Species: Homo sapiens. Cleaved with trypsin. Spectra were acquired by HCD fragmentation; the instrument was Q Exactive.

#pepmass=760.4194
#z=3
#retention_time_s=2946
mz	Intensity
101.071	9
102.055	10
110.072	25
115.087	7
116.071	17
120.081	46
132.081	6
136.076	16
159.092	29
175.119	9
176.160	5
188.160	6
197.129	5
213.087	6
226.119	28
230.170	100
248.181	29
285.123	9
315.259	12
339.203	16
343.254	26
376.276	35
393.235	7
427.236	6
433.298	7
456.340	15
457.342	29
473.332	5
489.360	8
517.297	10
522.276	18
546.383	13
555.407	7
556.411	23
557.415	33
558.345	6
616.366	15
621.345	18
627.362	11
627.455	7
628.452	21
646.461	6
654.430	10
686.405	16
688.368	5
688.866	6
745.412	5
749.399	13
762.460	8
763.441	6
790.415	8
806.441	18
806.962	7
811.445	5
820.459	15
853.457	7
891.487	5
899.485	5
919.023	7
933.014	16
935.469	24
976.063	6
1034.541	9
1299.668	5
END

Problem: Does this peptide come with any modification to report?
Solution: Yes - a TMT 6/10/11-plex tag on the N-terminus and a TMT 6/10/11-plex tag on K10.

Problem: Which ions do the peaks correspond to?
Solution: y(1) = 116.071, b(1) = 393.235, b(2) = 522.276, b(3) = 621.345, b(4) = 749.399, b(6) = 935.469, b(7) = 1034.541, b(10)++ = 820.459, b(12)++ = 933.014, PQL internal = 339.203, imm(Q) = 101.071, imm(E) = 102.055, imm(F) = 120.081, imm(Y) = 136.076, imm(W) = 159.092, intact tag = 230.170

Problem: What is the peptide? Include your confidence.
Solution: [+229.1629]-YEVQGEVFTK[+229.1629]PQLWP, 0.99